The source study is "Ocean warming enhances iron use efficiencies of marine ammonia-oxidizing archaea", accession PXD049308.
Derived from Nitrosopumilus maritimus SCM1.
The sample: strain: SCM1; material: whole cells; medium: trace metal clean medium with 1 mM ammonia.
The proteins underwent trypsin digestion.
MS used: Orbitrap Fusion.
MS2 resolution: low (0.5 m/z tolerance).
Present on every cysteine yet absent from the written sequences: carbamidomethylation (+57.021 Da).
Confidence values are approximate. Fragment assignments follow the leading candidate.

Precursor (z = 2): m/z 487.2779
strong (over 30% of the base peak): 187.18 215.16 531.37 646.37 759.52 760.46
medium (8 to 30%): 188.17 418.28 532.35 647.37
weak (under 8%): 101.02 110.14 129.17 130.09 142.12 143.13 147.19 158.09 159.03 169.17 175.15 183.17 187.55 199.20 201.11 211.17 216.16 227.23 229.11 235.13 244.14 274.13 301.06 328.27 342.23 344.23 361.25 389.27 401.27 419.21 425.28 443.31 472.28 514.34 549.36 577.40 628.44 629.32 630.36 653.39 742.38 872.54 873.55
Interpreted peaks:
mz,ion
159.03,Imm-W
175.15,y(1)
187.18,a(2)
215.16,b(2)
361.25,y(2)
401.27,y(3)-NH3
418.28,y(3)
419.21,y(3) iso1
531.37,y(4)
532.35,y(4) iso1
646.37,y(5)
647.37,y(5) iso1
759.52,y(6)
760.46,y(6) iso1
872.54,y(7)
873.55,y(7) iso1
Best candidate: TLIDLGWR
Match probability: 99%
Modifications: none
Calculated mass: 972.5393 Da
Precursor mass error: +2.0 ppm
Explained intensity: 84%
Order not shown by the fragments: none